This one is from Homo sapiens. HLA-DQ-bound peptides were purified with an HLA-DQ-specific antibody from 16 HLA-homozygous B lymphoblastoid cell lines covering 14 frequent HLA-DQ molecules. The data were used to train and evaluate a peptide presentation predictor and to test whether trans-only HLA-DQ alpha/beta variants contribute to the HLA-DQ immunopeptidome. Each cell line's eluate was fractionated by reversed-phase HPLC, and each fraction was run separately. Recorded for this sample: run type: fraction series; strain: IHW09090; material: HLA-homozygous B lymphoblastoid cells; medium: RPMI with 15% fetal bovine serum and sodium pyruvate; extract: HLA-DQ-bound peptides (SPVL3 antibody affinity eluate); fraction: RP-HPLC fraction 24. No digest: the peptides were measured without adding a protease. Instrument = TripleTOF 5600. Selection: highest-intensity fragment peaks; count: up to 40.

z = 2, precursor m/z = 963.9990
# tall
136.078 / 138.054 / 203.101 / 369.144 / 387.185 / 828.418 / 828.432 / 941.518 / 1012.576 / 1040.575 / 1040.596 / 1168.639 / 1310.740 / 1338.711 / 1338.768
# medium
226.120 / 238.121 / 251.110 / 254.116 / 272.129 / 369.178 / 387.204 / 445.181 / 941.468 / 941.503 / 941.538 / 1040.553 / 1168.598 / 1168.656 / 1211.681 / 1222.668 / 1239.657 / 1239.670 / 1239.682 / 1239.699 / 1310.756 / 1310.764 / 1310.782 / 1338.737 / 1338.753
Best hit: NVERLSELVQAVSDPSSP
How sure: 90%
Chemical formula: C81H135N23O31; Error: +7.3 ppm; Organism: Homo sapiens; Precursor neutral mass: 1925.983 Da
Annotated peaks: 203.101 (y2), 387.185 (y4), 828.418 (b7), 941.503 (b8), 1040.575 (b9), 1168.639 (b10), 1239.670 (b11), 1338.737 (b12), 272.129 (y3-H2O), 369.178 (y4-H2O), 1012.576 (a9), 1310.740 (a12)